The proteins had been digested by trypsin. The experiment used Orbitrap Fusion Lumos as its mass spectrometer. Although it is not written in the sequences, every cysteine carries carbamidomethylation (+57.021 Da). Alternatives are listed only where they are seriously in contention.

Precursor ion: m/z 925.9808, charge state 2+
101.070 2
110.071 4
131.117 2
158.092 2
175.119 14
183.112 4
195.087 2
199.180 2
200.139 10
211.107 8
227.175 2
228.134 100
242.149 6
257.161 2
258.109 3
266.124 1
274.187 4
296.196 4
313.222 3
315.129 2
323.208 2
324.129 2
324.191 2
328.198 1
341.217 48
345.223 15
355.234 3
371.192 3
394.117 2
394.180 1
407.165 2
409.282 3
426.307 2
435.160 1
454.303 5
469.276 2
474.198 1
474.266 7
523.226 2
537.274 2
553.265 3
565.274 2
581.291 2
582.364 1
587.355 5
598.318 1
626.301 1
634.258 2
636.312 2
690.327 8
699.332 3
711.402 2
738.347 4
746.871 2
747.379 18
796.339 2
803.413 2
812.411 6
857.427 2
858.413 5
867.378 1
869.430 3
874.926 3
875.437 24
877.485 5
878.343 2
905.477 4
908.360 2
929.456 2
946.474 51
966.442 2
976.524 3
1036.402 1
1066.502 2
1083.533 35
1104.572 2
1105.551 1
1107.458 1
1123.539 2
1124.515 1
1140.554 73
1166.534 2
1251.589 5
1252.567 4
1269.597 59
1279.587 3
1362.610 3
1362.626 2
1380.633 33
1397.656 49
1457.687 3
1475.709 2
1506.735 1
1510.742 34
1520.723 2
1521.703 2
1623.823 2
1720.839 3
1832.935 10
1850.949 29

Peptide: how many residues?
16 residues.

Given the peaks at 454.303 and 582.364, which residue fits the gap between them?
The gap equals 128.061 and corresponds to glutamine (Q), which has a residue mass of 128.059.

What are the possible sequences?
LNILQEGHAQCLEAVR
Certainty: 0.99
Not ruled out: none close

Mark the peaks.
101.070 = imm. Q | 110.071 = imm. H | 158.092 = y1-NH3 | 175.119 = y1 | 195.087 = internal GH | 199.180 = internal IL-CO | 200.139 = a2 | 211.107 = b2-NH3 | 227.175 = internal IL | 228.134 = b2 | 242.149 = internal LQ | 257.161 = y2-NH3 | 258.109 = internal QE | 266.124 = internal GHA | 274.187 = y2 | 313.222 = a3 | 315.129 = internal QEG | 323.208 = b3-H2O | 324.129 = internal EGH | 324.191 = b3-NH3 | 328.198 = y3-NH3 | 341.217 = b3 | 345.223 = y3 | 355.234 = internal ILQ | 371.192 = internal LQE | 394.180 = internal GHAQ | 426.307 = a4 | 454.303 = b4 | 469.276 = internal NILQ | 474.198 = internal CLEA | 474.266 = y4 | 582.364 = b5 | 587.355 = y5 | 626.301 = y11-H2O(2+) | 690.327 = y12-H2O(2+) | 699.332 = y12(2+) | 711.402 = b6 | 746.871 = y13-H2O(2+) | 747.379 = y6 | 803.413 = y14-H2O(2+) | 812.411 = y14(2+) | 857.427 = y7-H2O | 858.413 = y7-NH3 | 869.430 = y15(2+) | 875.437 = y7 | 877.485 = a8 | 905.477 = b8 | 929.456 = y8-NH3 | 946.474 = y8 | 976.524 = b9 | 1066.502 = y9-NH3 | 1083.533 = y9 | 1104.572 = b10 | 1123.539 = y10-NH3 | 1140.554 = y10 | 1251.589 = y11-H2O | 1252.567 = y11-NH3 | 1269.597 = y11 | 1380.633 = y12-NH3 | 1397.656 = y12 | 1506.735 = b13 | 1510.742 = y13 | 1623.823 = y14 | 1720.839 = y15-NH3 | 1850.949 = precursor